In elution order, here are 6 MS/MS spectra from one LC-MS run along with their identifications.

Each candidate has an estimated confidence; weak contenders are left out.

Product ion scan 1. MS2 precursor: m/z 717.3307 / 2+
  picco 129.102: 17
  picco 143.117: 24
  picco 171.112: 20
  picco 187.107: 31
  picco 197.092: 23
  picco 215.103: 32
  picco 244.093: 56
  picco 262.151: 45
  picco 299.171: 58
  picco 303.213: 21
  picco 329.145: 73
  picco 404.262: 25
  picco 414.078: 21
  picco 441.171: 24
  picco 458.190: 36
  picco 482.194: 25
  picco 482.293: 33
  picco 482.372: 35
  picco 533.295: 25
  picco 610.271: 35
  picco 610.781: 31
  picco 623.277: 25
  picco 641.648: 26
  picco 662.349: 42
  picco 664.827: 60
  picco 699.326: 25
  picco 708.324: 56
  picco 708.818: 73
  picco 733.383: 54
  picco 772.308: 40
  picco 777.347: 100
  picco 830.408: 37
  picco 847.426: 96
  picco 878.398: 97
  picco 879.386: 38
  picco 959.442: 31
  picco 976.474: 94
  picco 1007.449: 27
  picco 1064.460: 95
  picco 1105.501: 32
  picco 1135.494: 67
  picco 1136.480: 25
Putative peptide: GLQAGETGGGSAADSR (90%)
Formula: C55H92N20O25 | Source protein: Negative regulator of genetic competence (MecA) (CLOSTASPAR_00116, C0CT21) | Protein's organism: [Clostridium] asparagiforme
Matched peaks:
  picco 129.102: 17 unassigned
  picco 143.117: 24 a2
  picco 171.112: 20 b2
  picco 187.107: 31 unassigned
  picco 197.092: 23 unassigned
  picco 215.103: 32 unassigned
  picco 244.093: 56 unassigned
  picco 262.151: 45 y2
  picco 299.171: 58 b3
  picco 303.213: 21 unassigned
  picco 329.145: 73 unassigned
  picco 404.262: 25 unassigned
  picco 414.078: 21 unassigned
  picco 441.171: 24 unassigned
  picco 458.190: 36 unassigned
  picco 482.194: 25 unassigned
  picco 482.293: 33 unassigned
  picco 482.372: 35 unassigned
  picco 533.295: 25 unassigned
  picco 610.271: 35 unassigned
  picco 610.781: 31 unassigned
  picco 623.277: 25 y14-H2O^2
  picco 641.648: 26 unassigned
  picco 662.349: 42 unassigned
  picco 664.827: 60 unassigned
  picco 699.326: 25 unassigned
  picco 708.324: 56 prec-H2O^2
  picco 708.818: 73 prec-NH3^2
  picco 733.383: 54 unassigned
  picco 772.308: 40 unassigned
  picco 777.347: 100 y9
  picco 830.408: 37 unassigned
  picco 847.426: 96 unassigned
  picco 878.398: 97 y10
  picco 879.386: 38 unassigned
  picco 959.442: 31 unassigned
  picco 976.474: 94 unassigned
  picco 1007.449: 27 y11
  picco 1064.460: 95 y12
  picco 1105.501: 32 unassigned
  picco 1135.494: 67 y13
  picco 1136.480: 25 unassigned

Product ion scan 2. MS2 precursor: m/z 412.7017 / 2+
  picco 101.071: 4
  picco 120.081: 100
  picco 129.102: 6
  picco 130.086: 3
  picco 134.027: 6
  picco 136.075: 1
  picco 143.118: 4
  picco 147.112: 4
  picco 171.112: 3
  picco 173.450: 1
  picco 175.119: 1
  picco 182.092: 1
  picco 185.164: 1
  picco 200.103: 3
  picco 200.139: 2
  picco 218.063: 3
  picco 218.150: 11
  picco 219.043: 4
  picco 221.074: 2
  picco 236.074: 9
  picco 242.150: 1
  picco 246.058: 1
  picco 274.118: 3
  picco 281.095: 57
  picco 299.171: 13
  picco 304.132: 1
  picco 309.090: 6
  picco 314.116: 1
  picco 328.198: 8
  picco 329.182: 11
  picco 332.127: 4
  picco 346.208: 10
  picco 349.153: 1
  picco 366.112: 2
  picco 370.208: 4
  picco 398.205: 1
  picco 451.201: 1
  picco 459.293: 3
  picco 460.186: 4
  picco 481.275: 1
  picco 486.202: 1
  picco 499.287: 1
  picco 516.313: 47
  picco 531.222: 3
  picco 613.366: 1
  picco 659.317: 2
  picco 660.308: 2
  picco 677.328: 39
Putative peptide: FC[+58.0055]GIQAK (90%)
Matched peaks:
  picco 101.071: 4 Q immonium
  picco 120.081: 100 F immonium
  picco 129.102: 6 y1-H2O
  picco 130.086: 3 y1-NH3
  picco 134.027: 6 unassigned
  picco 136.075: 1 unassigned
  picco 143.118: 4 int(GI-CO)
  picco 147.112: 4 y1
  picco 171.112: 3 int(GI)
  picco 173.450: 1 unassigned
  picco 175.119: 1 unassigned
  picco 182.092: 1 unassigned
  picco 185.164: 1 unassigned
  picco 200.103: 3 int(QA)
  picco 200.139: 2 y2-H2O
  picco 218.063: 3 unassigned
  picco 218.150: 11 y2
  picco 219.043: 4 int(C[+58.0055]G)
  picco 221.074: 2 unassigned
  picco 236.074: 9 unassigned
  picco 242.150: 1 int(IQ)
  picco 246.058: 1 unassigned
  picco 274.118: 3 unassigned
  picco 281.095: 57 a2
  picco 299.171: 13 int(GIQ)
  picco 304.132: 1 unassigned
  picco 309.090: 6 b2
  picco 314.116: 1 unassigned
  picco 328.198: 8 y3-H2O
  picco 329.182: 11 y3-NH3
  picco 332.127: 4 int(C[+58.0055]GI)
  picco 346.208: 10 y3
  picco 349.153: 1 unassigned
  picco 366.112: 2 b3
  picco 370.208: 4 int(GIQA)
  picco 398.205: 1 unassigned
  picco 451.201: 1 unassigned
  picco 459.293: 3 y4
  picco 460.186: 4 int(C[+58.0055]GIQ)
  picco 481.275: 1 unassigned
  picco 486.202: 1 unassigned
  picco 499.287: 1 y5-NH3
  picco 516.313: 47 y5
  picco 531.222: 3 unassigned
  picco 613.366: 1 unassigned
  picco 659.317: 2 unassigned
  picco 660.308: 2 unassigned
  picco 677.328: 39 y6

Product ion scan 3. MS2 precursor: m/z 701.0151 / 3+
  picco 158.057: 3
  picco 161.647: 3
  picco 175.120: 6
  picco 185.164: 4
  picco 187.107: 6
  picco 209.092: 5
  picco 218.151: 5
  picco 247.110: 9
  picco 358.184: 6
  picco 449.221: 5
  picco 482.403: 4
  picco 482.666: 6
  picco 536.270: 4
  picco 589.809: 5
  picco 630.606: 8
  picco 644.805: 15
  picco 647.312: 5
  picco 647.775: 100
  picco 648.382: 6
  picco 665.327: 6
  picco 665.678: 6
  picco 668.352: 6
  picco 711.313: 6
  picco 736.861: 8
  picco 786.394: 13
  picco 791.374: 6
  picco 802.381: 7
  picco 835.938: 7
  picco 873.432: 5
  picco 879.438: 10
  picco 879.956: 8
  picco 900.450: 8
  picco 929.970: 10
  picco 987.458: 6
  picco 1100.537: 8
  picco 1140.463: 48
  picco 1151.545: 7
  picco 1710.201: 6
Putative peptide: GANTSVVAIHGNFDDAQTGVK (90%)
Formula: C89H141N27O32 | Source protein: Threonine synthase (thrC, A0ABV1D4H1) | Protein's organism: Enterocloster hominis
Matched peaks:
  picco 158.057: 3 unassigned
  picco 161.647: 3 unassigned
  picco 175.120: 6 unassigned
  picco 185.164: 4 unassigned
  picco 187.107: 6 unassigned
  picco 209.092: 5 unassigned
  picco 218.151: 5 unassigned
  picco 247.110: 9 unassigned
  picco 358.184: 6 unassigned
  picco 449.221: 5 unassigned
  picco 482.403: 4 unassigned
  picco 482.666: 6 unassigned
  picco 536.270: 4 unassigned
  picco 589.809: 5 unassigned
  picco 630.606: 8 unassigned
  picco 644.805: 15 y12^2
  picco 647.312: 5 unassigned
  picco 647.775: 100 unassigned
  picco 648.382: 6 unassigned
  picco 665.327: 6 unassigned
  picco 665.678: 6 unassigned
  picco 668.352: 6 unassigned
  picco 711.313: 6 unassigned
  picco 736.861: 8 y14^2
  picco 786.394: 13 y15^2
  picco 791.374: 6 unassigned
  picco 802.381: 7 unassigned
  picco 835.938: 7 y16^2
  picco 873.432: 5 unassigned
  picco 879.438: 10 y17^2
  picco 879.956: 8 unassigned
  picco 900.450: 8 unassigned
  picco 929.970: 10 y18^2
  picco 987.458: 6 unassigned
  picco 1100.537: 8 unassigned
  picco 1140.463: 48 unassigned
  picco 1151.545: 7 y11
  picco 1710.201: 6 unassigned

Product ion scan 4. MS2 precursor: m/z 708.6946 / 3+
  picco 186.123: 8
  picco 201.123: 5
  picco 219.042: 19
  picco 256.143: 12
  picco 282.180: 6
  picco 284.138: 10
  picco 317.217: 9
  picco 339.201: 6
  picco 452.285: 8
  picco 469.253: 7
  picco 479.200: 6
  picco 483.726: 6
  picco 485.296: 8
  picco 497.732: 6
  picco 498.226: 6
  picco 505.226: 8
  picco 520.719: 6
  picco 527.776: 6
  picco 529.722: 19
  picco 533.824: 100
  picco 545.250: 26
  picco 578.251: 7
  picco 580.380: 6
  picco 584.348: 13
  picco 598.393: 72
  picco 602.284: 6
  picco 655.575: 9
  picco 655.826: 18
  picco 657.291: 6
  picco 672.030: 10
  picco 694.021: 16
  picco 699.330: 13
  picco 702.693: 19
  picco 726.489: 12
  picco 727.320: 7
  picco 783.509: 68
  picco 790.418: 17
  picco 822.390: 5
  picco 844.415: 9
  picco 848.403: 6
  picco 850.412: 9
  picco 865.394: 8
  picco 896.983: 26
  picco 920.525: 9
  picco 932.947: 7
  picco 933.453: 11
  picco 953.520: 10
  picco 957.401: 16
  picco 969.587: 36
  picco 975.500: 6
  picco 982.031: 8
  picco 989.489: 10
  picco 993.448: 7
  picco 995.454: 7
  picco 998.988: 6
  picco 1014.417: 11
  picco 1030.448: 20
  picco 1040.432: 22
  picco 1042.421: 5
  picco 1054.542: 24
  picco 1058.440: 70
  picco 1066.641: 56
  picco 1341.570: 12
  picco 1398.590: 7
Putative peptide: C[+58.0055]GIGRPGPC[+58.0055]TPWGKPALGLK (90%)
Matched peaks:
  picco 186.123: 8 int(GK)
  picco 201.123: 5 unassigned
  picco 219.042: 19 b2
  picco 256.143: 12 int(PW-CO)
  picco 282.180: 6 int(PAL)
  picco 284.138: 10 int(PW)
  picco 317.217: 9 y3
  picco 339.201: 6 int(PALG)
  picco 452.285: 8 int(PALGL)
  picco 469.253: 7 int(PWGK)
  picco 479.200: 6 b9^2
  picco 483.726: 6 unassigned
  picco 485.296: 8 y9^2
  picco 497.732: 6 unassigned
  picco 498.226: 6 unassigned
  picco 505.226: 8 unassigned
  picco 520.719: 6 b10-H2O^2
  picco 527.776: 6 unassigned
  picco 529.722: 19 b10^2
  picco 533.824: 100 y10^2
  picco 545.250: 26 b5
  picco 578.251: 7 b11^2
  picco 580.380: 6 unassigned
  picco 584.348: 13 y11^2
  picco 598.393: 72 y6
  picco 602.284: 6 unassigned
  picco 655.575: 9 unassigned
  picco 655.826: 18 unassigned
  picco 657.291: 6 unassigned
  picco 672.030: 10 unassigned
  picco 694.021: 16 unassigned
  picco 699.330: 13 b7
  picco 702.693: 19 prec-H2O^3
  picco 726.489: 12 y7
  picco 727.320: 7 unassigned
  picco 783.509: 68 y8
  picco 790.418: 17 y15^2
  picco 822.390: 5 unassigned
  picco 844.415: 9 unassigned
  picco 848.403: 6 unassigned
  picco 850.412: 9 unassigned
  picco 865.394: 8 unassigned
  picco 896.983: 26 y17^2
  picco 920.525: 9 unassigned
  picco 932.947: 7 b18^2
  picco 933.453: 11 b18^2 isotope
  picco 953.520: 10 y18^2
  picco 957.401: 16 b9
  picco 969.587: 36 y9
  picco 975.500: 6 unassigned
  picco 982.031: 8 y19^2
  picco 989.489: 10 b19^2
  picco 993.448: 7 unassigned
  picco 995.454: 7 unassigned
  picco 998.988: 6 unassigned
  picco 1014.417: 11 unassigned
  picco 1030.448: 20 a10
  picco 1040.432: 22 b10-H2O
  picco 1042.421: 5 unassigned
  picco 1054.542: 24 unassigned
  picco 1058.440: 70 b10
  picco 1066.641: 56 y10
  picco 1341.570: 12 b12
  picco 1398.590: 7 b13

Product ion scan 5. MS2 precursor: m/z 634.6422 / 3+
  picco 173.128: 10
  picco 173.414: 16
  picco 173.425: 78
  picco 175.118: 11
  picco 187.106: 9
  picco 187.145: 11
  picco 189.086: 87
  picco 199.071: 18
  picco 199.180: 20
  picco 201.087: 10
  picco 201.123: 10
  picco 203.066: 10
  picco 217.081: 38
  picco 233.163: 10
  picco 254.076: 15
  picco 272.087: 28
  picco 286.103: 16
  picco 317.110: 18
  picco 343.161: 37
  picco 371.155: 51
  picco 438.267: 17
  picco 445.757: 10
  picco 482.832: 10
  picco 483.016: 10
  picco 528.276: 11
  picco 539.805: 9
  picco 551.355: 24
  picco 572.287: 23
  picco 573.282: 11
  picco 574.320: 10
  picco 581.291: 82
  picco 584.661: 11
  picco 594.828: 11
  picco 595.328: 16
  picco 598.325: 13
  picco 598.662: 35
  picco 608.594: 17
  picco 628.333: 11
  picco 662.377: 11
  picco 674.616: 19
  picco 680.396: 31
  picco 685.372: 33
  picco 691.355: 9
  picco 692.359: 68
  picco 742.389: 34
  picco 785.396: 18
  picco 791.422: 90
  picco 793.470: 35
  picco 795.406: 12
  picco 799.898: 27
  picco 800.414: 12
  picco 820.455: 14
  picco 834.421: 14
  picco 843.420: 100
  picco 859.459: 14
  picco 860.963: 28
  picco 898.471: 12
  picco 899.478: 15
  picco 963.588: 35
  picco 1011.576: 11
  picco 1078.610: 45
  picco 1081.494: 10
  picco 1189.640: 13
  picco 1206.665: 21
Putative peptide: DTSDNYQDGLLELYKK (99%)
Formula: C83H128N20O31
Matched peaks:
  picco 173.128: 10 unassigned
  picco 173.414: 16 unassigned
  picco 173.425: 78 unassigned
  picco 175.118: 11 unassigned
  picco 187.106: 9 unassigned
  picco 187.145: 11 unassigned
  picco 189.086: 87 a2
  picco 199.071: 18 b2-H2O
  picco 199.180: 20 unassigned
  picco 201.087: 10 unassigned
  picco 201.123: 10 unassigned
  picco 203.066: 10 int(SD)
  picco 217.081: 38 b2
  picco 233.163: 10 unassigned
  picco 254.076: 15 unassigned
  picco 272.087: 28 unassigned
  picco 286.103: 16 b3-H2O
  picco 317.110: 18 int(SDN)
  picco 343.161: 37 unassigned
  picco 371.155: 51 unassigned
  picco 438.267: 17 y3
  picco 445.757: 10 unassigned
  picco 482.832: 10 unassigned
  picco 483.016: 10 unassigned
  picco 528.276: 11 unassigned
  picco 539.805: 9 y9^2
  picco 551.355: 24 y4
  picco 572.287: 23 unassigned
  picco 573.282: 11 unassigned
  picco 574.320: 10 unassigned
  picco 581.291: 82 unassigned
  picco 584.661: 11 unassigned
  picco 594.828: 11 y10-H2O^2
  picco 595.328: 16 y10-NH3^2
  picco 598.325: 13 unassigned
  picco 598.662: 35 unassigned
  picco 608.594: 17 unassigned
  picco 628.333: 11 unassigned
  picco 662.377: 11 y5-H2O
  picco 674.616: 19 unassigned
  picco 680.396: 31 y5
  picco 685.372: 33 y11^2
  picco 691.355: 9 unassigned
  picco 692.359: 68 unassigned
  picco 742.389: 34 y12^2
  picco 785.396: 18 unassigned
  picco 791.422: 90 unassigned
  picco 793.470: 35 y6
  picco 795.406: 12 unassigned
  picco 799.898: 27 y13^2
  picco 800.414: 12 unassigned
  picco 820.455: 14 unassigned
  picco 834.421: 14 y14-H2O^2
  picco 843.420: 100 y14^2
  picco 859.459: 14 unassigned
  picco 860.963: 28 unassigned
  picco 898.471: 12 unassigned
  picco 899.478: 15 unassigned
  picco 963.588: 35 y8
  picco 1011.576: 11 unassigned
  picco 1078.610: 45 y9
  picco 1081.494: 10 unassigned
  picco 1189.640: 13 y10-NH3
  picco 1206.665: 21 y10

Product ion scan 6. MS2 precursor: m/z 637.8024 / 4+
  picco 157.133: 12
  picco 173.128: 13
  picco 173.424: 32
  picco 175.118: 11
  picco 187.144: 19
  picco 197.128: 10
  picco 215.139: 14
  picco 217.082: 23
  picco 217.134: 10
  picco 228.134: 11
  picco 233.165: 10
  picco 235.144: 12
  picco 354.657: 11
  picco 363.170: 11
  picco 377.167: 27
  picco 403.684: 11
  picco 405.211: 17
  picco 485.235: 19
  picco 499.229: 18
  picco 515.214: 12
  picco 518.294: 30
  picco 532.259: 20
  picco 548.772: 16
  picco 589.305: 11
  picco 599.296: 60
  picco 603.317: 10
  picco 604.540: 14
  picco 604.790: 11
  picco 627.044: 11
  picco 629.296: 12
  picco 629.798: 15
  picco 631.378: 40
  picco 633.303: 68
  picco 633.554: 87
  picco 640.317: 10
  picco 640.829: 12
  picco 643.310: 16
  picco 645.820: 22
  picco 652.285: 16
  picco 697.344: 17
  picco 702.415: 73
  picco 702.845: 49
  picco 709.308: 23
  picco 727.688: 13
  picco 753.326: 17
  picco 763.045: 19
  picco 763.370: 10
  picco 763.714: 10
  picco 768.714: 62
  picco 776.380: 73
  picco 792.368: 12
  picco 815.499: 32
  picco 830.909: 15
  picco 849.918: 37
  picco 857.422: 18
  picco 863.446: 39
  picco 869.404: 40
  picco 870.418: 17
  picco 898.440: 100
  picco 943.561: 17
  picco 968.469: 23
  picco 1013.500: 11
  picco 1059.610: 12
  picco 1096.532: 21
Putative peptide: DEGGRHTPFFNNYRPQFYFR (99%)
Formula: C118H158N34O31
Matched peaks:
  picco 157.133: 12 unassigned
  picco 173.128: 13 unassigned
  picco 173.424: 32 unassigned
  picco 175.118: 11 y1
  picco 187.144: 19 unassigned
  picco 197.128: 10 unassigned
  picco 215.139: 14 unassigned
  picco 217.082: 23 a2
  picco 217.134: 10 unassigned
  picco 228.134: 11 unassigned
  picco 233.165: 10 unassigned
  picco 235.144: 12 unassigned
  picco 354.657: 11 unassigned
  picco 363.170: 11 unassigned
  picco 377.167: 27 b7^2
  picco 403.684: 11 unassigned
  picco 405.211: 17 unassigned
  picco 485.235: 19 unassigned
  picco 499.229: 18 b9^2
  picco 515.214: 12 b5
  picco 518.294: 30 unassigned
  picco 532.259: 20 unassigned
  picco 548.772: 16 unassigned
  picco 589.305: 11 unassigned
  picco 599.296: 60 y13^3
  picco 603.317: 10 unassigned
  picco 604.540: 14 unassigned
  picco 604.790: 11 unassigned
  picco 627.044: 11 unassigned
  picco 629.296: 12 unassigned
  picco 629.798: 15 unassigned
  picco 631.378: 40 unassigned
  picco 633.303: 68 prec-H2O^4
  picco 633.554: 87 prec-NH3^4
  picco 640.317: 10 unassigned
  picco 640.829: 12 unassigned
  picco 643.310: 16 unassigned
  picco 645.820: 22 y9^2
  picco 652.285: 16 b6
  picco 697.344: 17 unassigned
  picco 702.415: 73 unassigned
  picco 702.845: 49 y10^2
  picco 709.308: 23 unassigned
  picco 727.688: 13 unassigned
  picco 753.326: 17 b7
  picco 763.045: 19 unassigned
  picco 763.370: 10 unassigned
  picco 763.714: 10 unassigned
  picco 768.714: 62 y18^3
  picco 776.380: 73 y11^2
  picco 792.368: 12 unassigned
  picco 815.499: 32 unassigned
  picco 830.909: 15 unassigned
  picco 849.918: 37 y12^2
  picco 857.422: 18 y6
  picco 863.446: 39 unassigned
  picco 869.404: 40 unassigned
  picco 870.418: 17 unassigned
  picco 898.440: 100 y13^2
  picco 943.561: 17 unassigned
  picco 968.469: 23 unassigned
  picco 1013.500: 11 unassigned
  picco 1059.610: 12 unassigned
  picco 1096.532: 21 unassigned

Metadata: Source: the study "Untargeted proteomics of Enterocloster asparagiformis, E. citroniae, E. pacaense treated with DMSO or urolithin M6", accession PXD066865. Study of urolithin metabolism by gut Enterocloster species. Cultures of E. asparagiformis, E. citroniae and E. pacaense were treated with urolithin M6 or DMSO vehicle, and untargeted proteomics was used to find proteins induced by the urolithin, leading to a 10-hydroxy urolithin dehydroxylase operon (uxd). Conditions of this sample: material: cell lysate; treatment: vehicle (DMSO); time: 4 h. The protease here was trypsin. The instrument was Orbitrap Fusion.